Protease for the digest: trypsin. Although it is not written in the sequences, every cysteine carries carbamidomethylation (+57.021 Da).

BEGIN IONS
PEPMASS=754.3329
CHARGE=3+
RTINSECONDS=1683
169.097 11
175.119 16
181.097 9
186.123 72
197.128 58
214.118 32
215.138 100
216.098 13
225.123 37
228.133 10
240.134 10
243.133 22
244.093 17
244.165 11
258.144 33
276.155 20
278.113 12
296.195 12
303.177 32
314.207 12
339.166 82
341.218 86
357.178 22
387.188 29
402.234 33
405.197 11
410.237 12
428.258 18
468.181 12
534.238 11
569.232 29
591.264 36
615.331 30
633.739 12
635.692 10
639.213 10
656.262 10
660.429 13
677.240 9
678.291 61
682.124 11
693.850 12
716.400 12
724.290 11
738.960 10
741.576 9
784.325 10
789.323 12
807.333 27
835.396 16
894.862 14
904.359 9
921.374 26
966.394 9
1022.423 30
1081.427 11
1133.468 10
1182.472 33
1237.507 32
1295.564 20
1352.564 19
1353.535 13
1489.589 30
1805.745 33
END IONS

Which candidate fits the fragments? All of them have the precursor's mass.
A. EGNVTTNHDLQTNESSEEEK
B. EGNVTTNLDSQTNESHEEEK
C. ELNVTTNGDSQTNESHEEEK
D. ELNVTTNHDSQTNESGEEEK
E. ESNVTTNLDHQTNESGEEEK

D fits best.

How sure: 99%
Peak identities: 276.155 [y2] | 405.197 [y3] | 534.238 [y4] | 591.264 [y5] | 678.291 [y6] | 807.333 [y7] | 921.374 [y8] | 1022.423 [y9] | 1237.507 [y11] | 1352.564 [y12] | 1489.589 [y13] | 1805.745 [y16] | 243.133 [b2] | 357.178 [b3] | 258.144 [y2-H2O] | 387.188 [y3-H2O] | 789.323 [y7-H2O] | 904.359 [y8-NH3] | 1133.468 [y10-NH3] | 894.862 [y16-NH3++] | 225.123 [b2-H2O] | 339.166 [b3-H2O] | 215.138 [a2] | 186.123 [internal-NV-CO] | 214.118 [internal-NV] | 216.098 [internal-TN] | 228.133 [internal-LN] | 244.093 [internal-NE] | 468.181 [internal-TNHD]